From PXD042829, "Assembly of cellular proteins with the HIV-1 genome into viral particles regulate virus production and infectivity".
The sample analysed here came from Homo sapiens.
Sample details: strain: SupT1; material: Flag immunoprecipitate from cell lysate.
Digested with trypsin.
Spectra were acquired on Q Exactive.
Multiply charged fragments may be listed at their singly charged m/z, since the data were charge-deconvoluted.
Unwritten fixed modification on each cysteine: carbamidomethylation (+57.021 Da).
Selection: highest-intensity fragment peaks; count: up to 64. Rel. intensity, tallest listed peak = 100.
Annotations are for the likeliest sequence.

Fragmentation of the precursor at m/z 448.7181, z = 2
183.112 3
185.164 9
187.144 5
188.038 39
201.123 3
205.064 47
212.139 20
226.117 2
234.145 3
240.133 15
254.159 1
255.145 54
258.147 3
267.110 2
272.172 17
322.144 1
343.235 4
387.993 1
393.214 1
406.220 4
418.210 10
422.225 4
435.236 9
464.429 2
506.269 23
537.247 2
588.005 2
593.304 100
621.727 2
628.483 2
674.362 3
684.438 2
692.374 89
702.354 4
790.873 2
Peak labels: 272.172 y2, 435.236 y3, 506.269 y4, 593.304 y5, 692.374 y6, 205.064 b2, 255.145 y2-17, 418.210 y3-17, 674.362 y6-18, 240.133 b3-64, 258.147 VSA internal
Peptide: GM[Oxidation]VSAYPR
Match probability: 99%
Modified residues: oxidation on M2 | Formula: C38H61N11O12S | Mass error: -0.6 ppm | Explained intensity: 76% | Bond coverage: 5 of 7 | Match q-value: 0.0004 | Protein: DNA replication licensing factor MCM4 (MCM4, P33991) | Order not shown by the fragments: G1-M2, P7-R8